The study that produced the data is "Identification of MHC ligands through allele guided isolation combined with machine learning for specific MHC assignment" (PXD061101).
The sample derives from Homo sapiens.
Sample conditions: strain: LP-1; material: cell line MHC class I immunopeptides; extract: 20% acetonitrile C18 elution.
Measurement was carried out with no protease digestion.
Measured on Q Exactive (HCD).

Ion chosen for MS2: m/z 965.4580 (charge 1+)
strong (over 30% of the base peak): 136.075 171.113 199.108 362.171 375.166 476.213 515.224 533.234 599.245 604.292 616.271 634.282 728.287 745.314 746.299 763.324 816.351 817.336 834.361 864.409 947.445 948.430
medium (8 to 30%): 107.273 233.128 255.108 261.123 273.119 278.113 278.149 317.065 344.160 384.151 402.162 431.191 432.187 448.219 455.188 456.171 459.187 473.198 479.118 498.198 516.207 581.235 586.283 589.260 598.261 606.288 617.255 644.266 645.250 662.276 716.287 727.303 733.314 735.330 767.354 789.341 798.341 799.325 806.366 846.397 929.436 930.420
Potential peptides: {"TPYNGTEAL": 0.99}
Mods: none; Chemical formula: C42H64N10O16; Calculated mass: 964.4502 Da; Species: Homo sapiens; Neutral mass: 964.451 Da
Peak assignments: 136.075 -> immonium Y, 171.113 -> a2, 199.108 -> b2, 233.128 -> internal-PY-CO, 255.108 -> internal-NGT-H2O, 261.123 -> internal-PY, 273.119 -> internal-NGT, 278.113 -> internal-YN, 362.171 -> b3, 375.166 -> internal-PYN, 402.162 -> internal-NGTE, 432.187 -> internal-PYNG, 448.219 -> a4, 459.187 -> b4-NH3, 476.213 -> b4, 515.224 -> b5-H2O, 516.207 -> b5-NH3, 533.234 -> b5, 586.283 -> y6-H2O, 604.292 -> y6, 606.288 -> a6, 616.271 -> b6-H2O, 617.255 -> b6-NH3, 634.282 -> b6, 662.276 -> internal-PYNGTE, 735.330 -> a7, 745.314 -> b7-H2O, 746.299 -> b7-NH3, 763.324 -> b7, 767.354 -> y7, 806.366 -> a8, 816.351 -> b8-H2O, 817.336 -> b8-NH3, 834.361 -> b8, 846.397 -> y8-H2O, 864.409 -> y8, 947.445 -> parent-H2O, 948.430 -> parent-NH3